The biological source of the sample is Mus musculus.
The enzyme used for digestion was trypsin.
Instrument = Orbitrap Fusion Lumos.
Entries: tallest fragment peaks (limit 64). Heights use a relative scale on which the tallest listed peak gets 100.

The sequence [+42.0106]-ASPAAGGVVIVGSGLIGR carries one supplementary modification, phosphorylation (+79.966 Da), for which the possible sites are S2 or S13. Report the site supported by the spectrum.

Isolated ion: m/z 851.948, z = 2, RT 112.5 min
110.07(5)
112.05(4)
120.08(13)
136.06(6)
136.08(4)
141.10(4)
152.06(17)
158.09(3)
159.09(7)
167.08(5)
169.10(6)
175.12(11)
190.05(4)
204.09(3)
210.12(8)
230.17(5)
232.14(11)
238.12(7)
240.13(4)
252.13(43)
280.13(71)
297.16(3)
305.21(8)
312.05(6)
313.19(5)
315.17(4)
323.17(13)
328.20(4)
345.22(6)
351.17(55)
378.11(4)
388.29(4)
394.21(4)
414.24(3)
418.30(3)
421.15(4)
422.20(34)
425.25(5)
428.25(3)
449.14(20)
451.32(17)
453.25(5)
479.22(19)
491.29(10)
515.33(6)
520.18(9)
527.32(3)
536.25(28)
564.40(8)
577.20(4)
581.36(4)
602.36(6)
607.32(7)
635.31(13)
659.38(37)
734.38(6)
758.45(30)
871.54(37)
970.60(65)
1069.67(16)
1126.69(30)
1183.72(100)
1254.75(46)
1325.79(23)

Modification site S2, peptide [+42.0106]-AS[+79.9663]PAAGGVVIVGSGLIGR. On the basis of y10 at 970.60, y13 at 1183.72 and y14 at 1254.75, the site that fits is S2, not S13.

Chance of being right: 0.99
Fragment annotation: 1183.72 [y13]; 280.13 [b3-H3PO4]; 970.60 [y10]; 351.17 [b4-H3PO4]; 1254.75 [y14]; 659.38 [y7]; 871.54 [y9]; 422.20 [b5-H3PO4]; 758.45 [y8]; 1126.69 [y12]; 536.25 [b7-H3PO4]; 1325.79 [y15]; 449.14 [b4]; 479.22 [b6-H3PO4]; 1069.67 [y11]; 635.31 [b8-H3PO4]; 232.14 [y2]; 175.12 [y1]; 520.18 [b5]; 515.33 [y5]; 169.10 [int(PA)]; 345.22 [y3]; 602.36 [y6]; 734.38 [b9-H3PO4]; 313.19 [int(GGVV)]; 453.25 [int(PAAGGV)]; 240.13 [int(PAA)]; 421.15 [a4]; 577.20 [b6]; 315.17 [int(GSGL)]; 378.11 [b3]; 141.10 [int(PA-CO)]; 328.20 [y3-NH3]; 297.16 [int(PAAG)]; 158.09 [y1-NH3]